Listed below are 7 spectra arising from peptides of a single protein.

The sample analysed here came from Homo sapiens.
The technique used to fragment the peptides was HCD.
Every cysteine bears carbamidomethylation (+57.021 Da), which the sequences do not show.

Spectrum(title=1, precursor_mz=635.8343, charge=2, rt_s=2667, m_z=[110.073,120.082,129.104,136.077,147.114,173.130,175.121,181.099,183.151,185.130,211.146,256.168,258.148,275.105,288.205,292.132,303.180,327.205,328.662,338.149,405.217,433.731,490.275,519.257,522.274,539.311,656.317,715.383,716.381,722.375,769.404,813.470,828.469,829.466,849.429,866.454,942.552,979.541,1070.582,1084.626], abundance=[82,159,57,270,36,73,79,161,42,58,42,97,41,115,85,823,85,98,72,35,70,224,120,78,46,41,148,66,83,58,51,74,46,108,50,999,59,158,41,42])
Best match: YQIPIHSEQR - 99%
Peak assignments:
* 110.073 = imm. H
* 136.077 = imm. Y
* 175.121 = y1
* 183.151 = IP-CO internal
* 211.146 = IP internal
* 275.105 = b2-NH3
* 292.132 = b2
* 303.180 = y2
* 328.662 = y5++
* 405.217 = b3
* 433.731 = y7++
* 490.275 = y8++
* 519.257 = y4
* 656.317 = y5
* 769.404 = y6
* 849.429 = y7-NH3
* 866.454 = y7
* 979.541 = y8

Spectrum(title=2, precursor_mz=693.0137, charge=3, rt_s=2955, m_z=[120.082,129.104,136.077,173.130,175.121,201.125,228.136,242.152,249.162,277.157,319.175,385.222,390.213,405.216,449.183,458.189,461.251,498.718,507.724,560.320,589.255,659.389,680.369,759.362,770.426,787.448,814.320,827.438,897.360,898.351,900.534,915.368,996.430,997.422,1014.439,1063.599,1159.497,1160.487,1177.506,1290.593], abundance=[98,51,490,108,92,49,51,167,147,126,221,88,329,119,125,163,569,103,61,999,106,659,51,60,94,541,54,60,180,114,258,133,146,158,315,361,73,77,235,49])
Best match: PSGCSGGPNTVYLQVVAAGSR - 99%
Peak assignments:
* 136.077 = imm. Y
* 173.130 = TV-CO internal
* 175.121 = y1
* 201.125 = TV internal
* 228.136 = QV internal
* 242.152 = LQ internal
* 249.162 = YL-CO internal
* 277.157 = YL internal
* 319.175 = y3
* 385.222 = y8-H2O++
* 390.213 = y4
* 405.216 = YLQ internal
* 461.251 = y5
* 560.320 = y6
* 659.389 = y7
* 770.426 = y8-NH3
* 787.448 = y8
* 814.320 = b9
* 897.360 = b10-H2O
* 898.351 = b10-NH3
* 900.534 = y9
* 915.368 = b10
* 996.430 = b11-H2O
* 997.422 = b11-NH3
* 1014.439 = b11
* 1063.599 = y10
* 1159.497 = b12-H2O
* 1160.487 = b12-NH3
* 1177.506 = b12
* 1290.593 = b13

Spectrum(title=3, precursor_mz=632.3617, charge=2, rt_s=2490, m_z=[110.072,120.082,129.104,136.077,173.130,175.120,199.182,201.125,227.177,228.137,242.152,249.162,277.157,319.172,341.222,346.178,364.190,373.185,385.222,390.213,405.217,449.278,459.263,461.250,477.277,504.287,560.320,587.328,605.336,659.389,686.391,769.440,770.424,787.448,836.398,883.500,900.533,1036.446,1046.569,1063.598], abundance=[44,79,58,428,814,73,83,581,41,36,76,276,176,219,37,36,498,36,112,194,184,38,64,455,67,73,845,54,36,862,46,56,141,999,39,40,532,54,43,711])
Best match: TVYLQVVAAGSR - 99%
Peak assignments:
* 136.077 = imm. Y
* 173.130 = a2
* 175.120 = y1
* 201.125 = b2
* 228.137 = QV internal
* 242.152 = LQ internal
* 249.162 = YL-CO internal
* 277.157 = YL internal
* 319.172 = y3
* 341.222 = LQV internal
* 346.178 = b3-H2O
* 364.190 = b3
* 373.185 = y4-NH3
* 385.222 = y8-H2O++
* 390.213 = y4
* 405.217 = YLQ internal
* 449.278 = a4
* 459.263 = b4-H2O
* 461.250 = y5
* 477.277 = b4
* 504.287 = VYLQ internal
* 560.320 = y6
* 587.328 = b5-H2O
* 605.336 = b5
* 659.389 = y7
* 686.391 = b6-H2O
* 769.440 = y8-H2O
* 770.424 = y8-NH3
* 787.448 = y8
* 883.500 = y9-NH3
* 900.533 = y9
* 1046.569 = y10-NH3
* 1063.598 = y10

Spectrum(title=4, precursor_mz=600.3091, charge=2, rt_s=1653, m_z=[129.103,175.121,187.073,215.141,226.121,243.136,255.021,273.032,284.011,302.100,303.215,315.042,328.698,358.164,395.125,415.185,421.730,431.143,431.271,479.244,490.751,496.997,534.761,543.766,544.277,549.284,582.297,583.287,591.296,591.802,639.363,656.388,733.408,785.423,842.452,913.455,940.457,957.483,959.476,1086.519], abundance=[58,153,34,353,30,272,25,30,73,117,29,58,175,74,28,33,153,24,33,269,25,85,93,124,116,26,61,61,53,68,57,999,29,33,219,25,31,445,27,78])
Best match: LEDGEPQQKR - 99%
Peak assignments:
* 175.121 = y1
* 187.073 = GE internal
* 215.141 = a2
* 226.121 = PQ internal
* 243.136 = b2
* 302.100 = EDG internal
* 303.215 = y2
* 328.698 = y5++
* 358.164 = b3
* 415.185 = b4
* 421.730 = y7++
* 431.143 = EDGE internal
* 431.271 = y3
* 479.244 = y8++
* 534.761 = y9-H2O++
* 543.766 = y9++
* 591.296 = p-H2O++
* 591.802 = p-NH3++
* 639.363 = y5-NH3
* 656.388 = y5
* 785.423 = y6
* 842.452 = y7
* 940.457 = y8-NH3
* 957.483 = y8
* 1086.519 = y9

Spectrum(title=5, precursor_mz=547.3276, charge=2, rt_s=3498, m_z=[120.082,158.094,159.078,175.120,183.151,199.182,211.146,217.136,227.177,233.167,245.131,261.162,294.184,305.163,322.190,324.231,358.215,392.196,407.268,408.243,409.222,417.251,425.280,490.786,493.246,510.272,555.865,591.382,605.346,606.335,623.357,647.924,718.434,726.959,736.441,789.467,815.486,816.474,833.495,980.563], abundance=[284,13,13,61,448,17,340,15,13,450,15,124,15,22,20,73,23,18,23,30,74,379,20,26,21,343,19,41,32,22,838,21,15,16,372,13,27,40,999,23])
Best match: IFPLLTSFR - 99%
Peak assignments:
* 120.082 = imm. F
* 158.094 = y1-NH3
* 175.120 = y1
* 183.151 = PL-CO internal
* 199.182 = LL-CO internal
* 211.146 = PL internal
* 217.136 = FP-CO internal
* 227.177 = LL internal
* 233.167 = a2
* 245.131 = FP internal
* 261.162 = b2
* 305.163 = y2-NH3
* 322.190 = y2
* 324.231 = PLL internal
* 358.215 = b3
* 392.196 = y3-NH3
* 408.243 = y7-H2O++
* 409.222 = y3
* 417.251 = y7++
* 425.280 = PLLT internal
* 490.786 = y8++
* 493.246 = y4-NH3
* 510.272 = y4
* 605.346 = y5-H2O
* 606.335 = y5-NH3
* 623.357 = y5
* 718.434 = y6-H2O
* 736.441 = y6
* 815.486 = y7-H2O
* 816.474 = y7-NH3
* 833.495 = y7
* 980.563 = y8

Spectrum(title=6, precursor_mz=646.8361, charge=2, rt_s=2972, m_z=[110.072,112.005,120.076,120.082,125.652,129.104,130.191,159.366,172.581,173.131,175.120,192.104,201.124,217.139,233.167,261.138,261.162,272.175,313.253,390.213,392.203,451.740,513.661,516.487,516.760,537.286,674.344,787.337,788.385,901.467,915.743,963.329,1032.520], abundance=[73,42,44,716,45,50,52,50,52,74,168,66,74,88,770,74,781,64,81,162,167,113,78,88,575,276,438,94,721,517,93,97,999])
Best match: FIMLNHFSQR - 99%
Peak assignments:
* 110.072 = imm. H
* 120.082 = imm. F
* 175.120 = y1
* 233.167 = a2
* 261.162 = b2
* 390.213 = y3
* 392.203 = b3
* 516.760 = y8++
* 537.286 = y4
* 674.344 = y5
* 788.385 = y6
* 901.467 = y7
* 1032.520 = y8

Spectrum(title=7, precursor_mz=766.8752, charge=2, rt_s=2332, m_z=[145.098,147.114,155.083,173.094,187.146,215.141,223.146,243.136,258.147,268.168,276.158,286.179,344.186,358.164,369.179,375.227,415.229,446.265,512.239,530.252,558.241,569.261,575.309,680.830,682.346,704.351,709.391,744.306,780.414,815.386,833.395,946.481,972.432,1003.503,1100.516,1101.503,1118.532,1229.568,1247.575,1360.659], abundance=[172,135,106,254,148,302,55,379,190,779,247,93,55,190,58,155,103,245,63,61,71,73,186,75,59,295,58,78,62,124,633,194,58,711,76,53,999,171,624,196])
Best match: ATLEDGLEEEAVEK - 99%
Peak assignments:
* 145.098 = a2
* 147.114 = y1
* 155.083 = b2-H2O
* 173.094 = b2
* 187.146 = TL-CO internal
* 215.141 = TL internal
* 243.136 = LE internal
* 258.147 = y2-H2O
* 268.168 = b3-H2O
* 276.158 = y2
* 286.179 = b3
* 344.186 = TLE internal
* 358.164 = LED internal
* 375.227 = y3
* 446.265 = y4
* 512.239 = b5-H2O
* 530.252 = b5
* 569.261 = b6-H2O
* 575.309 = y5
* 680.830 = y12++
* 682.346 = b7-H2O
* 704.351 = y6
* 815.386 = y7-H2O
* 833.395 = y7
* 946.481 = y8
* 1003.503 = y9
* 1100.516 = y10-H2O
* 1101.503 = y10-NH3
* 1118.532 = y10
* 1229.568 = y11-H2O
* 1247.575 = y11
* 1360.659 = y12

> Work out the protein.
Zinc phosphodiesterase ELAC protein 2 (ELAC2, Q9BQ52).

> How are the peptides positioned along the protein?
PSGCSGGPNTVYLQVVAAGSR (48-68), TVYLQVVAAGSR (57-68), YQIPIHSEQR (181-190), IFPLLTSFR (396-404), ATLEDGLEEEAVEK (687-700), FIMLNHFSQR (719-728), LEDGEPQQKR (803-812).

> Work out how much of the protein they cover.
The peptides cover 74 of the 826 residues, i.e. 9%.